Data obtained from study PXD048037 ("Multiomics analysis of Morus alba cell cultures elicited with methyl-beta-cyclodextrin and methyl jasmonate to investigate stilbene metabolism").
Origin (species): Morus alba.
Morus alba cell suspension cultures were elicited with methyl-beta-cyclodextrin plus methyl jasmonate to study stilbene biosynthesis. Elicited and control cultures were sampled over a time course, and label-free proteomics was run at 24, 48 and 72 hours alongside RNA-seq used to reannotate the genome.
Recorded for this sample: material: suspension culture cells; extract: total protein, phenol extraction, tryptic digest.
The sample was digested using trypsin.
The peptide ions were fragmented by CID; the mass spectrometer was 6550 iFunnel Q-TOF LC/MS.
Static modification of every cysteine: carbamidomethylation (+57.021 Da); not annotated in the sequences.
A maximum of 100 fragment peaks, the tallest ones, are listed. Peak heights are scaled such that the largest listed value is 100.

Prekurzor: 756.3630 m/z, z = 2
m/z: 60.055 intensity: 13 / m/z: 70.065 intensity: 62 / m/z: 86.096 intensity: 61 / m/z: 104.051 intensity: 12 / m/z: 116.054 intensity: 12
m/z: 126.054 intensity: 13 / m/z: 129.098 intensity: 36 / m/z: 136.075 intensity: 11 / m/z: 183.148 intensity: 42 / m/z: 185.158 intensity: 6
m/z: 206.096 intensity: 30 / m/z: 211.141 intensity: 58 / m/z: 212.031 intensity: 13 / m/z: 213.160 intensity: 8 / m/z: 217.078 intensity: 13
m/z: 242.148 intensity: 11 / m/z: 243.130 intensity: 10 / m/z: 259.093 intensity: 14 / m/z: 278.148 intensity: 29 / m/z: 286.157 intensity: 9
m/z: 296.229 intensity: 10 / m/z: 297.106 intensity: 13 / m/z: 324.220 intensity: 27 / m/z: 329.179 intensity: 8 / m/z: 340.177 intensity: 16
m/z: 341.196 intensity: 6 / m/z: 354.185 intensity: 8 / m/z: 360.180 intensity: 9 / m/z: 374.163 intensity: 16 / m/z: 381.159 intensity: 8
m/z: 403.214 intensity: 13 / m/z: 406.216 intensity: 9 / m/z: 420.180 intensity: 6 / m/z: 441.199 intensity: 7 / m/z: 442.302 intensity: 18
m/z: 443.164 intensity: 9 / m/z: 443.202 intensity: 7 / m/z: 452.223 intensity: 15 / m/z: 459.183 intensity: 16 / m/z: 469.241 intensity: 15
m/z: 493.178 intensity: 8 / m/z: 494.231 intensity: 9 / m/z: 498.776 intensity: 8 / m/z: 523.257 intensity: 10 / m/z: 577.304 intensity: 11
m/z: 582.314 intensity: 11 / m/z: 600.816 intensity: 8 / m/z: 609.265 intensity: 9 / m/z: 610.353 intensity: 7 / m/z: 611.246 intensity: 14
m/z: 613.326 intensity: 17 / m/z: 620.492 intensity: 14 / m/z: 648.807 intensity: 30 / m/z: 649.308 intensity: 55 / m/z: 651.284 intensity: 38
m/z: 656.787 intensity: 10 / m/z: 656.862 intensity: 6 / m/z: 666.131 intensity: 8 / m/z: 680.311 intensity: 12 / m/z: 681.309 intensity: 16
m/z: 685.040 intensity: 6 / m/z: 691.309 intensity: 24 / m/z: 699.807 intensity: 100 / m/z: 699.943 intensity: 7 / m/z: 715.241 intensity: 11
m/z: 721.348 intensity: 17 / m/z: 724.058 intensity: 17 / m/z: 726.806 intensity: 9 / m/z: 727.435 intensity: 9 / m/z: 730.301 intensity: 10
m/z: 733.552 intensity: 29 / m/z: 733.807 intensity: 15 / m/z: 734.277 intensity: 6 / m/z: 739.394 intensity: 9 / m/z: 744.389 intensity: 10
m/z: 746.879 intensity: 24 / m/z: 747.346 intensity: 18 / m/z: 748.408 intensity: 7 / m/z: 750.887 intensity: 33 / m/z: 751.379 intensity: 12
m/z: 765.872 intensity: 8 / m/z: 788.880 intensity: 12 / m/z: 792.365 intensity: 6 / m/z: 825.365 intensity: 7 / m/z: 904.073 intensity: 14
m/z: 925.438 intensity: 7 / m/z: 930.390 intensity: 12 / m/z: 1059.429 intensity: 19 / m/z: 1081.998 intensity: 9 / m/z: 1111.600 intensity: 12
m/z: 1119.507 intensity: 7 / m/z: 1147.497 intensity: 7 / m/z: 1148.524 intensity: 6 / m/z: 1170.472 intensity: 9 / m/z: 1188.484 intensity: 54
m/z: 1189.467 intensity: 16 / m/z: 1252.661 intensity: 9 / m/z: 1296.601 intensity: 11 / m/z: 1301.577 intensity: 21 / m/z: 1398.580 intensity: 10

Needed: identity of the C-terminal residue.
Lysine (K)

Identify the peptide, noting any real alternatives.
- LPLEESYWESMK 99%

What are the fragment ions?
y11++ at 699.807, imm(P) at 70.065, imm(L/I) at 86.096, b2 at 211.141, y9 at 1188.484, a2 at 183.148, y10++ at 651.284, y2 at 278.148, y11-NH3++ at 691.309, y10 at 1301.577, y8 at 1059.429, precursor-H2O++ at 747.346, y7 at 930.390, imm(M) at 104.051, y5 at 680.311, b5 at 582.314, imm(Y) at 136.075, a3 at 296.229, y4 at 494.231, y9-H2O at 1170.472, y6-H2O at 825.365

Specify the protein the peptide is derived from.
Leucine aminopeptidase 3 (L484_002874, W9RX96, Morus notabilis), residues 501 to 512.

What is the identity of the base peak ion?
Ion: y11++. m/z: 699.807. Corresponds to the last 11 residues (PLEESYWESMK), charge 2+.

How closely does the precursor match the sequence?
m/z calculated: 756.3580. Resulting error: +6.7 ppm.